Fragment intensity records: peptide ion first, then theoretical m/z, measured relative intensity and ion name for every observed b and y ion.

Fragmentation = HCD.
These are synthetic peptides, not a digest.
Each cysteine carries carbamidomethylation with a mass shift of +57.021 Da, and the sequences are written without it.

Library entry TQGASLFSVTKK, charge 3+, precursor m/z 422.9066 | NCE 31
147.113/130[y1]  230.114/310[b2]  238.166/40[y4^2]  275.208/190[y2]
281.682/110[y5^2]  287.135/60[b3]  355.216/150[y6^2]  358.172/50[b4]
376.255/480[y3]  411.758/90[y7^2]  445.204/100[b5]  455.274/170[y8^2]
475.324/260[y4]  490.792/50[y9^2]  519.303/310[y10^2]  558.288/80[b6]
562.356/1000[y5]  583.332/20[y11^2]  709.424/600[y6]  822.508/100[y7]
909.540/120[y8]

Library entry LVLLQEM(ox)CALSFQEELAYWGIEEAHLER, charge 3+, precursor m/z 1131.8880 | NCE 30
175.119/130[y1]  213.160/810[b2]  304.162/110[y2]  326.244/630[b3]
417.246/130[y3]  439.328/90[b4]  527.270/90[y9^2]  554.305/200[y4]
567.386/30[b5]  620.309/140[y10^2]  625.342/260[y5]  696.429/40[b6]
701.841/100[y11^2]  737.360/30[y12^2]  754.384/210[y6]  883.427/410[y7]
996.511/180[y8]  1053.532/1000[y9]  1060.508/30[y17^2]  1074.532/140[b9]
1104.024/30[y18^2]  1160.566/30[y19^2]  1187.616/140[b10]  1239.612/620[y10]
1274.648/30[b11]  1402.675/370[y11]  1473.712/250[y12]  1586.796/80[y13]

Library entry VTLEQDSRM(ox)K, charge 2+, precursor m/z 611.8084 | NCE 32
147.113/490[y1]  201.123/660[b2]  294.148/60[y2]  390.687/70[y6^2]
443.250/120[b4]  455.208/280[y7^2]  511.750/1000[y8^2]  537.281/350[y4]
562.274/820[y9^2]  571.309/150[b5]  652.308/390[y5]  780.367/590[y6]
909.409/680[y7]  929.469/90[b8]  1022.494/480[y8]  1123.541/120[y9]

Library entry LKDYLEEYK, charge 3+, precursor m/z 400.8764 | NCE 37
147.113/900[y1]  242.186/170[b2]  310.176/1000[y2]  357.213/320[b3]
439.219/120[y3]  520.277/160[b4]  568.261/240[y4]  681.345/30[y5]
844.409/10[y6]  959.436/20[y7]

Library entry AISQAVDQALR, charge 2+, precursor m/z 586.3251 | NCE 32
175.119/130[y1]  185.128/350[b2]  272.160/60[b3]  288.203/60[y2]
359.240/90[y3]  400.219/30[b4]  450.749/10[y8^2]  471.256/60[b5]
487.299/360[y4]  494.265/10[y9^2]  602.326/540[y5]  701.394/660[y6]
772.431/1000[y7]  884.447/40[b9]  900.490/170[y8]  987.522/880[y9]

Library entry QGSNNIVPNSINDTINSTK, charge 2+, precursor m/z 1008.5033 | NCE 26
248.160/10[y2]  335.193/20[y3]  387.162/20[b4]  449.235/50[y4]
501.205/20[b5]  562.320/20[y5]  614.289/100[b6]  652.328/30[y12^2]
663.367/40[y6]  701.862/20[y13^2]  713.358/350[b7]  778.394/20[y7]
892.437/60[y8]  924.453/10[b9]  1005.521/20[y9]  1092.553/30[y10]
1206.596/20[y11]  1303.649/1000[y12]  1402.717/210[y13]  1515.801/20[y14]

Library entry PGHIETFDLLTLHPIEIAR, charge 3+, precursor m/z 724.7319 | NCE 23
175.119/29[y1]  292.140/338[b3]  359.240/44[y3]  405.224/250[b4]
418.243/132[y7^2]  505.751/44[b9^2]  525.309/191[y9^2]  534.267/191[b5]
562.293/59[b10^2]  612.817/59[b11^2]  638.393/250[y11^2]  698.420/1000[y6]
737.888/897[b13^2]  769.440/162[y13^2]  819.964/294[y14^2]  835.478/485[y7]
884.486/749[y15^2]  907.478/147[b16^2]  941.028/573[y16^2]  1049.610/59[y9]
1224.626/44[b11]  1337.710/73[b12]

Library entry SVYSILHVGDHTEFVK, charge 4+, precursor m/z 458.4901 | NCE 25
147.113/60[y1]  187.108/240[b2]  246.181/10[y2]  380.703/30[y6^2]
390.196/10[y10^3]  393.250/20[y3]  427.891/20[y11^3]  465.586/70[y12^3]
466.727/30[y8^2]  494.596/170[y13^3]  516.261/70[y9^2]  522.292/20[y4]
548.951/1000[y14^3]  584.791/250[y10^2]  623.340/40[y5]  641.333/260[y11^2]
697.875/260[y12^2]  741.391/360[y13^2]  760.399/20[y6]  932.447/60[y8]
1031.516/30[y9]

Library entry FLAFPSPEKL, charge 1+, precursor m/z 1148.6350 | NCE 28
260.197/70[y2]  261.160/80[b2]  332.197/190[b3]  479.265/80[b4]
486.292/470[y4]  573.324/40[y5]  576.318/30[b5]  663.350/60[b6]
670.377/1000[y6]  817.445/290[y7]  888.483/210[y8]  889.445/40[b8]
1017.540/100[b9]

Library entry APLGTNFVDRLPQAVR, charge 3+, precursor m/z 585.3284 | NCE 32
169.097/130[b2]  175.119/50[y1]  282.181/20[b3]  339.203/20[b4]
420.264/90[y7^2]  477.778/20[y8^2]  527.312/50[y9^2]  536.283/10[b10^2]
570.336/40[y5]  600.846/60[y10^2]  657.867/90[y11^2]  683.420/20[y6]
708.391/120[y12^2]  736.902/1000[y13^2]  793.444/790[y14^2]  841.970/110[y15^2]

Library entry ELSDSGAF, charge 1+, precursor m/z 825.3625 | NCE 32
166.086/1000[y1]  237.123/576[y2]  243.134/848[b2]  294.145/508[y3]
330.166/424[b3]  381.177/610[y4]  496.204/559[y5]  589.246/271[b6]
660.284/390[b7]